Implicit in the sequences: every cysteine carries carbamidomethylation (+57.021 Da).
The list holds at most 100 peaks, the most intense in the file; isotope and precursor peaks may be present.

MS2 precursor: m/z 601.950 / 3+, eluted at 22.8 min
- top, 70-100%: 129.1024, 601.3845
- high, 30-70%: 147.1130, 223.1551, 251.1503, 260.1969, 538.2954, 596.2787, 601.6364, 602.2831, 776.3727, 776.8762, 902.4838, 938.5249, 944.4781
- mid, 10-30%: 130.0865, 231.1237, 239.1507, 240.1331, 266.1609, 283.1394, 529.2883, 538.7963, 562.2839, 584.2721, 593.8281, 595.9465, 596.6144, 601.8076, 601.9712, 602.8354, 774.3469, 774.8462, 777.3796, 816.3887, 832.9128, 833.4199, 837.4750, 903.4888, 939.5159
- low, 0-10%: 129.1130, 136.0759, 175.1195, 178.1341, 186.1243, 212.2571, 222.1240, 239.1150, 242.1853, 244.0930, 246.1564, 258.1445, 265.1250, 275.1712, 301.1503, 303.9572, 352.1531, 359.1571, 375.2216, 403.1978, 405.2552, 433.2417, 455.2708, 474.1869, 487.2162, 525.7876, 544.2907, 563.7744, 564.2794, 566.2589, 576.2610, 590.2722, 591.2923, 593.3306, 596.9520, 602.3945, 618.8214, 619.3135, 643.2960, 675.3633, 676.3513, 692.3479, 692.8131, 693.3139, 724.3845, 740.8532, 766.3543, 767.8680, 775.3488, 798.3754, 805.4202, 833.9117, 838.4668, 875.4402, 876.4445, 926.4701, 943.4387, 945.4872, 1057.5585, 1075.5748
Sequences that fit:
- QKYEETQAELEASQK with a sodium ion in place of a proton (+21.982 Da) (unlocalised) (highly likely)
From protein: Myosin-4 (Myh4, Q5SX39); Protein positions: 1462-1476; Protein's organism: Mus musculus; Observed mass: 1802.828 Da
Matched peaks: [(147.1130, "y1"), (275.1712, "y2"), (433.2417, "y4"), (562.2839, "y5"), (675.3633, "y6"), (563.7744, "y10 2+"), (692.8131, "y12 2+"), (774.3469, "y13 2+"), (129.1024, "y1-H2O"), (130.0865, "y1-NH3"), (258.1445, "y2-NH3"), (239.1507, "b2-H2O"), (240.1331, "b2-NH3"), (403.1978, "b3-NH3"), (595.9465, "p-H2O 3+"), (596.2787, "p-NH3 3+"), (136.0759, "Imm-Y"), (596.6144, "p-NH3 3+ iso1"), (596.9520, "p-NH3 3+ iso2"), (693.3139, "y12 2+ iso1"), (774.8462, "y13 2+ iso1"), (775.3488, "y13 2+ iso2")]

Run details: The sample material stems from Mus musculus. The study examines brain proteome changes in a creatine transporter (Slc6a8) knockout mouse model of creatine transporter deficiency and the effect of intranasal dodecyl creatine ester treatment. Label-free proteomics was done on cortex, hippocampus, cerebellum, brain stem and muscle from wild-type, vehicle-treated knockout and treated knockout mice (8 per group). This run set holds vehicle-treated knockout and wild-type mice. The peptides result from digestion with trypsin. Spectra were acquired by HCD fragmentation; the instrument was Q Exactive HF.